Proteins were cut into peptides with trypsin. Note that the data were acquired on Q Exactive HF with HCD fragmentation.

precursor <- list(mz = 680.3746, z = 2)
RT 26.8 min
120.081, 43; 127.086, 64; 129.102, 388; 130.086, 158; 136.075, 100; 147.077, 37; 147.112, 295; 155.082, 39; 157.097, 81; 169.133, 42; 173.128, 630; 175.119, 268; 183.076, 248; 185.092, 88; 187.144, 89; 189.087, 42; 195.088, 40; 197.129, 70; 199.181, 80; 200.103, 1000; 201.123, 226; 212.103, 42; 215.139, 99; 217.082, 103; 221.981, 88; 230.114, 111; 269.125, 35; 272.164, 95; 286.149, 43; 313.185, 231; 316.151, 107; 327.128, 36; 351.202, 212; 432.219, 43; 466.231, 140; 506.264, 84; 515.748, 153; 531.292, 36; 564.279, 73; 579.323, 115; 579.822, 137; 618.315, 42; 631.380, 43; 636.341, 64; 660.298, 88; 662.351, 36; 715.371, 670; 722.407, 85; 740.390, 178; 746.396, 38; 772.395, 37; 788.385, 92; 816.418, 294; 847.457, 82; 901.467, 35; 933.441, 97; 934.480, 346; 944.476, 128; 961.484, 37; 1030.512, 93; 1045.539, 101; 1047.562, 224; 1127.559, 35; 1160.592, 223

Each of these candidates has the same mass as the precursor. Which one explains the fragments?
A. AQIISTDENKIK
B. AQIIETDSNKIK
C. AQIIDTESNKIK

A (AQIISTDENKIK). The number of matched b and y ions is 8 for A, 5 for B and 5 for C.

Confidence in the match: very strong, 99%
Peak labels: 129.102 [y1-H2O], 130.086 [y1-NH3], 147.112 [y1], 183.076 [b2-NH3], 200.103 [b2], 313.185 [b3], 631.380 [y5], 636.341 [y11-NH3^2], 746.396 [y6], 847.457 [y7], 934.480 [y8], 1047.562 [y9]